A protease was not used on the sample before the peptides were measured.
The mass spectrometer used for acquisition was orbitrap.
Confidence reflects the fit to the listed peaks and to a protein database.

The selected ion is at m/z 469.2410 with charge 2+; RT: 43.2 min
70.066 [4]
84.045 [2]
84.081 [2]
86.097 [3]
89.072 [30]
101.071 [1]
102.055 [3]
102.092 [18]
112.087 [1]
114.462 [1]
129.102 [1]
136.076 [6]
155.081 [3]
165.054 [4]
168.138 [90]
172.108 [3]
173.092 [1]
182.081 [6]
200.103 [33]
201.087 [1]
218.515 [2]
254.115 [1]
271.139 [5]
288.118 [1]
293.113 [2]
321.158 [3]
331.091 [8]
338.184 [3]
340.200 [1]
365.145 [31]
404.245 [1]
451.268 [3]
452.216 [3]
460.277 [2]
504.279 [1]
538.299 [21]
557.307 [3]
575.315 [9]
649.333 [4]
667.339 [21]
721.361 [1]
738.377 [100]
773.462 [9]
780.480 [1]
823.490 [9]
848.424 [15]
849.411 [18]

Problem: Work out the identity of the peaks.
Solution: 182.081 [y1 +Y], 338.184 [y2 +R], 451.268 [y3 +L], 538.299 [y4 +S], 667.339 [y5 +E], 738.377 [y6 +A], 200.103 [b2 +AQ], 271.139 [b3 +A], 321.158 [y2-NH3], 649.333 [y5-H2O], 848.424 [y7-H2O], 849.411 [y7-NH3], 254.115 [b3-NH3], 172.108 [a2], 173.092 [int AE-CO], 201.087 [int AE], 288.118 [int AES], 84.045 [immonium E-H2O], 86.097 [immonium L/I], 101.071 [immonium Q], 102.055 [immonium E], 112.087 [immonium R-NH3], 136.076 [immonium Y]

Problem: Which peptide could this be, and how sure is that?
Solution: AQAESLRY
ID confidence: very high

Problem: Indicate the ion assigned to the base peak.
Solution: m/z 738.377 is due to y6, that is, the last 6 residues (AESLRY), charge 1+.